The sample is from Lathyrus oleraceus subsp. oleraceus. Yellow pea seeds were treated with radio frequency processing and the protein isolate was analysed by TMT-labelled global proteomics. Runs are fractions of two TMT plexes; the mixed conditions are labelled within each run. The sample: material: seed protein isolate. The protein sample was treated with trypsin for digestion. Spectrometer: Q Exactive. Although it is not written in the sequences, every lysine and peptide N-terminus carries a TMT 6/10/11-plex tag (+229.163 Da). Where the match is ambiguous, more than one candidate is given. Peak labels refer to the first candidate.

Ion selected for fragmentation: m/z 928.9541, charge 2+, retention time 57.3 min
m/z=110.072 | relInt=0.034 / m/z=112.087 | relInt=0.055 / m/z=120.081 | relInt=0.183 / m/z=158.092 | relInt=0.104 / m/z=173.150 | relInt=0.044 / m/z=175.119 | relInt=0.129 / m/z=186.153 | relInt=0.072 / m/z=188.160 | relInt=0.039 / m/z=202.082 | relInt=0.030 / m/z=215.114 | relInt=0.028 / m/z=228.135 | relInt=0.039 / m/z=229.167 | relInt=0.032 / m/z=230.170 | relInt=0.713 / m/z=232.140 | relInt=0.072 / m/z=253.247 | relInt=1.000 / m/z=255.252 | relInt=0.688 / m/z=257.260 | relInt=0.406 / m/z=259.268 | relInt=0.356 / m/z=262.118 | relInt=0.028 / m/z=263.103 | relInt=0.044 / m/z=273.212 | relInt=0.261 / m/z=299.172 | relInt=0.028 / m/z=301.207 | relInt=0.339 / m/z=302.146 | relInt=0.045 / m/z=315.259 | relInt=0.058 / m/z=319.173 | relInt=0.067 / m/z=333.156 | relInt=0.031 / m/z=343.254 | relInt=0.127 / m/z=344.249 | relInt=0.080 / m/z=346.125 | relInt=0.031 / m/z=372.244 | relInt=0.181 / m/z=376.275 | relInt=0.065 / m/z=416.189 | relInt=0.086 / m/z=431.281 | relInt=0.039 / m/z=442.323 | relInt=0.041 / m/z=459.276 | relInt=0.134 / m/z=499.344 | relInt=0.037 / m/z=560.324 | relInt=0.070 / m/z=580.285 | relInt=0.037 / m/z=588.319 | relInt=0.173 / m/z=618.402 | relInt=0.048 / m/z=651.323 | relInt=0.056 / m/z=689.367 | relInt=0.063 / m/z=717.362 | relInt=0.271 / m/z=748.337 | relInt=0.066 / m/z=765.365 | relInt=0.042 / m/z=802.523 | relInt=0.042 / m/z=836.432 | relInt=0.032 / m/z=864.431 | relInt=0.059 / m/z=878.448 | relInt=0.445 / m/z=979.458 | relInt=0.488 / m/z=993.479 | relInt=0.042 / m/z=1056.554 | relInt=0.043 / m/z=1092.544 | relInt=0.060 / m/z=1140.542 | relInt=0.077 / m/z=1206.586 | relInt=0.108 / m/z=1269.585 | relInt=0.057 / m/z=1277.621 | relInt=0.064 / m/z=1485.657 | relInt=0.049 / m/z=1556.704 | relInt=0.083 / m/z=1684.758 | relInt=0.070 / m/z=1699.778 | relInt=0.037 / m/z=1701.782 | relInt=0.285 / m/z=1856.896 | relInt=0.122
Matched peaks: 175.119 = y1+, 232.140 = y2+, 319.173 = y3+, 580.285 = y5+, 651.323 = y6+, 765.365 = y7+, 878.448 = y8+, 993.479 = y9+, 1140.542 = y10+, 1269.585 = y11+, 1485.657 = y13+, 1556.704 = y14+, 301.207 = b1+, 372.244 = b2+, 459.276 = b3+, 588.319 = b4+, 717.362 = b5+, 864.431 = b6+, 979.458 = b7+, 1092.544 = b8+, 1206.586 = b9+, 1277.621 = b10+, 158.092 = y1-NH3+, 215.114 = y2-NH3+, 302.146 = y3-NH3+, 416.189 = y4-NH3+, 748.337 = y7-NH3+, 273.212 = a1+, 344.249 = a2+, 431.281 = a3+, 560.324 = a4+, 689.367 = a5+, 836.432 = a6+, 1856.896 = precursor+, 202.082 = internal NS, 228.135 = internal LN, 262.118 = internal FN, 263.103 = internal FD, 299.172 = internal LNA, 333.156 = internal NAF, 346.125 = internal SEE, 112.087 = R-NH3 immonium, 120.081 = F immonium, 230.170 = whole tag
ID: AASEEFDLNAFNSGR [99%]
Modifications: only the fixed ones | Theoretical neutral mass: 1855.8903 Da | Explained intensity: 60% | Observed mass: 1855.894 Da | Order not shown by the fragments: F11-N12
Likely interfering peptide: IVGAENQDAILEK, 2+, precursor 929.54. Ions: 376.275 = y1+, 442.323 = b2+, 499.344 = b3+, 618.402 = y3+, 802.523 = y5+, 1056.554 = b8+